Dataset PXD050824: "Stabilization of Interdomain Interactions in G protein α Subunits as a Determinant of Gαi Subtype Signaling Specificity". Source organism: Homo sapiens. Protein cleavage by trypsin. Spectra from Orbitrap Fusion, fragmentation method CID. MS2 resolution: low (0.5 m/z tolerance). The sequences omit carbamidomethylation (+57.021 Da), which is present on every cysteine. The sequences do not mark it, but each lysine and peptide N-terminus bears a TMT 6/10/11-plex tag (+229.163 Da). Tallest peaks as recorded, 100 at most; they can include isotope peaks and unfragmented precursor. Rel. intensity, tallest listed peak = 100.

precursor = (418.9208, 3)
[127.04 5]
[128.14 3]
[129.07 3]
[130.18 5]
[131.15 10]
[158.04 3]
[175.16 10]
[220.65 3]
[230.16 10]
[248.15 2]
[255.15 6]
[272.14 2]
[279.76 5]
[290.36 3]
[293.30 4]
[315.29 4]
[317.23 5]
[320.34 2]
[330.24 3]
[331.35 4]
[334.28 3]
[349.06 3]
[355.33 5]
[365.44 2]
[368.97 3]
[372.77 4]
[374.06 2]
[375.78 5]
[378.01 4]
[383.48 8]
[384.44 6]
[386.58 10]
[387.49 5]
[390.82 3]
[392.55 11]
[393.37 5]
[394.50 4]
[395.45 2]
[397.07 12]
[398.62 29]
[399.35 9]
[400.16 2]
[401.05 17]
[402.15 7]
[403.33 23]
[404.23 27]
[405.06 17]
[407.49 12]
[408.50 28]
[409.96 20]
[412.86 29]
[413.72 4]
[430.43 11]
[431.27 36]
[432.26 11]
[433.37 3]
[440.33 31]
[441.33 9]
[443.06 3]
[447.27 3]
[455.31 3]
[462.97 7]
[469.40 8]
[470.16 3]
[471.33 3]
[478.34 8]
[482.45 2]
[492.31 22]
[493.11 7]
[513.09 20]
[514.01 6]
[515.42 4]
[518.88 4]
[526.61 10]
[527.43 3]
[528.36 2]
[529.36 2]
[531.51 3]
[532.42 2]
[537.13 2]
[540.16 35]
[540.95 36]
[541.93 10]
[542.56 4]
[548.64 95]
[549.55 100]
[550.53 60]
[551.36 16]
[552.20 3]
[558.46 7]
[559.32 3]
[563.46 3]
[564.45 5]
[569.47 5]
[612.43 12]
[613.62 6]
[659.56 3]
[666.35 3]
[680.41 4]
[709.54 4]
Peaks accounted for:
175.16: y1
272.14: y2
440.33: y4
430.43: b2
408.50: b5^2
492.31: b7^2
540.95: b8^2
399.35: b5-18^2
441.33: y4 iso1
Leading candidate: TVQTRPAPR
ID confidence: firm
Other contenders: none
Modified residues: only the fixed ones
Theoretical neutral mass: 1253.7407 Da
Error: -0.1 ppm
Matched intensity: 15%
Cleavages seen: 4 of 8
From protein: Spindle and centriole-associated protein 1 (SPICE1, Q8N0Z3)
Organism: Homo sapiens
Stretches of unproven order: T1-V2, Q3-R5, P6-A7